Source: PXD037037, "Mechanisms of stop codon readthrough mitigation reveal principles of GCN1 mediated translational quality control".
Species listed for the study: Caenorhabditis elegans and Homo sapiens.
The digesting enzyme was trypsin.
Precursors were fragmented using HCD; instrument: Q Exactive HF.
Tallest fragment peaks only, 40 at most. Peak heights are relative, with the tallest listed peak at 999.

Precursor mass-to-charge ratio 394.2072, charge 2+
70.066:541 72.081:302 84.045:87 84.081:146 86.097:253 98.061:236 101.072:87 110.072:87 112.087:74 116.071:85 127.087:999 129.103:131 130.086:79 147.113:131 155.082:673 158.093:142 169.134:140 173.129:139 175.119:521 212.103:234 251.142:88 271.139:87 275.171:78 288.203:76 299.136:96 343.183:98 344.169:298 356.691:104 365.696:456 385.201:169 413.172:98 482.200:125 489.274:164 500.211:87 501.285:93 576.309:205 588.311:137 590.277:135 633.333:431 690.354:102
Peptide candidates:
1. PNSNSLR (confidence 99%)
Calculated mass: 786.3984 Da
Matched intensity: 35%
Cleavages seen: 5 of 6
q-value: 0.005
From protein: MIF4G domain-containing protein (ifg-1, A0A486WX07)
Protein positions: 800-806
Observed mass: 786.400 Da
Order not fixed by the main ion series: N4-S5
Peak assignments: Imm-P (70.066); Imm-L/I (86.097); Imm-R-NH3 (112.087); y1-NH3 (158.093); y1 (175.119); b2 (212.103); a3 (271.139); y2 (288.203); b3 (299.136); precursor-H2O²⁺ (385.201); b5-H2O (482.200); y4 (489.274); b5 (500.211); y5 (576.309); y6 (690.354)